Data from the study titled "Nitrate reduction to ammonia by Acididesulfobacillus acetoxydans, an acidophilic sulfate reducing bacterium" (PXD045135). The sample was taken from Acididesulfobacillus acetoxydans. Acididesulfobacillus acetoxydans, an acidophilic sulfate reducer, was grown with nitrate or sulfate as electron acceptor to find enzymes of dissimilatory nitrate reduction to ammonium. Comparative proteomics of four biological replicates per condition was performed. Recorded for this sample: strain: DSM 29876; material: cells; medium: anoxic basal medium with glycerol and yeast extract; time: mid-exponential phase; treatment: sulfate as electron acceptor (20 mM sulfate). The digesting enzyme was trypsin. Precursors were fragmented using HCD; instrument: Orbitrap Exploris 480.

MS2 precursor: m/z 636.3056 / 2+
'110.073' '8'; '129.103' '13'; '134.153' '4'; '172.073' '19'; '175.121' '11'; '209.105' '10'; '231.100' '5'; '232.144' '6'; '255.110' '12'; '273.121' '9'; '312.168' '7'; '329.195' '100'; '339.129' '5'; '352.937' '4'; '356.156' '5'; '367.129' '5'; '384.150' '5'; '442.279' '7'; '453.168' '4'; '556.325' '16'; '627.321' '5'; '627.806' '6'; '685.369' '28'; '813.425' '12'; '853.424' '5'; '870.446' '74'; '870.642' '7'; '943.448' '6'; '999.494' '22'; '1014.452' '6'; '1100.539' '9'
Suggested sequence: GNTEGQENIPGR
Match confidence: very high
Alternative assignments: none found
Mods: none; Formula: C50H82N18O21; Calculated monoisotopic mass: 1270.5902 Da; Precursor error: +5.1 ppm; Explained intensity: 80%; Bond coverage: 10 of 11; Source protein: Stage II sporulation protein R (DEACI_0142, A0A8S0XA62); Location: 255-266; Observed mass: 1270.597 Da
Explained peaks:
'110.073' '8' ?; '129.103' '13' ?; '134.153' '4' ?; '172.073' '19' b2; '175.121' '11' y1; '209.105' '10' ?; '231.100' '5' internal TE; '232.144' '6' y2; '255.110' '12' b3-H2O; '273.121' '9' b3; '312.168' '7' y3-NH3; '329.195' '100' y3; '339.129' '5' ?; '352.937' '4' ?; '356.156' '5' ?; '367.129' '5' ?; '384.150' '5' b4-H2O; '442.279' '7' y4; '453.168' '4' ?; '556.325' '16' y5; '627.321' '5' ?; '627.806' '6' ?; '685.369' '28' y6; '813.425' '12' y7; '853.424' '5' y8-NH3; '870.446' '74' y8; '870.642' '7' ?; '943.448' '6' ?; '999.494' '22' y9; '1014.452' '6' ?; '1100.539' '9' y10